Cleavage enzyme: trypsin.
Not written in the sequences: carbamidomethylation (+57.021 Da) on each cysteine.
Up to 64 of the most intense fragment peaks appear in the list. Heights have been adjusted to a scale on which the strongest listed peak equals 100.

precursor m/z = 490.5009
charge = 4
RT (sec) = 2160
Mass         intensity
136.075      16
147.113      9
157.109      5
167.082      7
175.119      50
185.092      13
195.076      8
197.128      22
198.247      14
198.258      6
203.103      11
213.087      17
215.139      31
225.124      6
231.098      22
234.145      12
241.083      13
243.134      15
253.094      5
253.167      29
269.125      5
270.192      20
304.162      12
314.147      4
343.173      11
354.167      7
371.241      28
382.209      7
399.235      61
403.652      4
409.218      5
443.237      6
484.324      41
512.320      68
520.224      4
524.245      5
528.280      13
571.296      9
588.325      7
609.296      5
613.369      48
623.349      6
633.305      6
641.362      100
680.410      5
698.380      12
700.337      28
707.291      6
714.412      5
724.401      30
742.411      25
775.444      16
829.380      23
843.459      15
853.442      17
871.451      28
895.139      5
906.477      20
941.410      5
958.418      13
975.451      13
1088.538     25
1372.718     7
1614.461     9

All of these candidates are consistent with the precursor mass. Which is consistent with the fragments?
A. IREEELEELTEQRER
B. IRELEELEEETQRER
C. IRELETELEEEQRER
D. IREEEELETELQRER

IRELETELEEEQRER, candidate C. The matched b and y ions number 7 for A, 8 for B, 12 for C and 6 for D.

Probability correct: 99%
Identified fragments:
y1-H2O 157.109
y1 175.119
int(ET-CO) 203.103
int(ET-H2O) 213.087
int(EL-CO) 215.139
int(EL-H2O) 225.124
int(ET) 231.098
int(EL) 243.134
b2-NH3 253.167
b2 270.192
y2 304.162
a3 371.241
b3-NH3 382.209
b3 399.235
y3-NH3 443.237
a4 484.324
b4 512.320
int(RELE) 528.280
y4-NH3 571.296
y4 588.325
y9++ 609.296
a5 613.369
b5-H2O 623.349
b5 641.362
y5-NH3 700.337
a6 714.412
b6-H2O 724.401
b6 742.411
y6-NH3 829.380
a7 843.459
b7-H2O 853.442
b7 871.451
y7-NH3 958.418
y7 975.451
y8 1088.538